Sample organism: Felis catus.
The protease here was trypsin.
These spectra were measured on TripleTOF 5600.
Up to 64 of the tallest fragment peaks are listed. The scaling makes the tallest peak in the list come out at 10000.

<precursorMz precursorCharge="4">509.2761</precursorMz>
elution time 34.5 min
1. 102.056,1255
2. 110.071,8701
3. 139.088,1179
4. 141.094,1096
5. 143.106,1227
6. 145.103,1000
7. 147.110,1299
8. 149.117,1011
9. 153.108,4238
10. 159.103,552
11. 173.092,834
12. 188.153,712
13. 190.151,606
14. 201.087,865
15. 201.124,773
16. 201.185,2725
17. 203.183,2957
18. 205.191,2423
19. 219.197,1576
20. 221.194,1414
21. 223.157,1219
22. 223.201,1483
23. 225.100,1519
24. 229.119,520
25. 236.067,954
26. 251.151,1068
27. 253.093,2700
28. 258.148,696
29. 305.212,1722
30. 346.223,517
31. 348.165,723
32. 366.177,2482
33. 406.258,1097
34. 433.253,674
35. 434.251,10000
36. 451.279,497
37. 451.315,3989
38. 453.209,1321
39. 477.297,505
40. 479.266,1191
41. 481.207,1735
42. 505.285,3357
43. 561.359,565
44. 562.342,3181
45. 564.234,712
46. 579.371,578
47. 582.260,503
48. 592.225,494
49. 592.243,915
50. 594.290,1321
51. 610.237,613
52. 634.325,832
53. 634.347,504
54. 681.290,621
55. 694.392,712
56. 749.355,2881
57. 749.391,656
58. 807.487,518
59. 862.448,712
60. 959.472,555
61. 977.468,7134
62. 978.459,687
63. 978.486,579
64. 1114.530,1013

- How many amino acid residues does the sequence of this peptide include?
  Peptide length = 12 residues.

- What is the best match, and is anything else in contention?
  {"[iTRAQ8plex]-EAEDLDHLIDQK[iTRAQ8plex]": 0.99}

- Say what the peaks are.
  434.251 = b1, 110.071 = immonium H, 977.468 = b6, 451.315 = y1, 505.285 = b2, 562.342 = y2-NH3, 749.355 = b4, 253.093 = int DH, 366.177 = int LDH, 305.212 = whole tag, 406.258 = a1, 1114.530 = b7, 201.087 = int AE, 173.092 = int AE-CO, 634.325 = b3, 694.392 = y3, 862.448 = b5, 579.371 = y2, 561.359 = y2-H2O, 959.472 = b6-H2O, 807.487 = y4, 477.297 = a2

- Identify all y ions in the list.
  y1, y2, y3 and y4.

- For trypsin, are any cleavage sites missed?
  Zero.

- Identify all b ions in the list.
  b1, b2, b3, b4, b5, b6 and b7.